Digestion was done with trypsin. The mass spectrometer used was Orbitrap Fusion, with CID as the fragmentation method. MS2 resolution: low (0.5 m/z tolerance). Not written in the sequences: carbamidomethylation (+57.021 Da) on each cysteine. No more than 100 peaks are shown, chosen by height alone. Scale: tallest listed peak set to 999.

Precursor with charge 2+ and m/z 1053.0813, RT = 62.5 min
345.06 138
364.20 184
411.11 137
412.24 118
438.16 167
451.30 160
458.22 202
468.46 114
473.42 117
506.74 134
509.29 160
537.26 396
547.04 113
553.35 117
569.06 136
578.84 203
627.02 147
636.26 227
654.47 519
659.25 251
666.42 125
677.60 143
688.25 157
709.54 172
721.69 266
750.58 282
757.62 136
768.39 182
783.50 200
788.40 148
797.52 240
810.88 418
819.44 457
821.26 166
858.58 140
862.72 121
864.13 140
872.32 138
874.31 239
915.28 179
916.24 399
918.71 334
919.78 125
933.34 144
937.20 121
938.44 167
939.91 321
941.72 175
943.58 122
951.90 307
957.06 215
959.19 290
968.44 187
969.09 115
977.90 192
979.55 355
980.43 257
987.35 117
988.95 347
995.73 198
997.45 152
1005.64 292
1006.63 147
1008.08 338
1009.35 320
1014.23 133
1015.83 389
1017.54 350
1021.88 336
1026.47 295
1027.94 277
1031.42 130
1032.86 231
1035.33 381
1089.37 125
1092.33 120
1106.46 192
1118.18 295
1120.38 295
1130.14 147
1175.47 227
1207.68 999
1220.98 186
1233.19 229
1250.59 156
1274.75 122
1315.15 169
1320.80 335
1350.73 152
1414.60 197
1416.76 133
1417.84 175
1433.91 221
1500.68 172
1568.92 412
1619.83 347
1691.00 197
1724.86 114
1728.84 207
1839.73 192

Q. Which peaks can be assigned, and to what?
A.
473.42,y4
688.25,y6
819.44,y7
918.71,y8
1005.64,y9
547.04,y10 2+
1207.68,y11
1320.80,y12
1433.91,y13
1619.83,y15
810.88,y15 2+
1691.00,y16
951.90,y18 2+
1417.84,b14
468.46,b5-H2O
654.47,b7-H2O
995.73,b10-H2O
458.22,a5
757.62,a8
919.78,y8 iso1
1006.63,y9 iso1

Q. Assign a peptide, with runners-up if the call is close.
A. TTVLAGEIIDSSVMSKNALR
How sure: secure

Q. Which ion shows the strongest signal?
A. The ion at m/z 1207.68 is y11, corresponding to the last 11 residues (DSSVMSKNALR), charge 1+.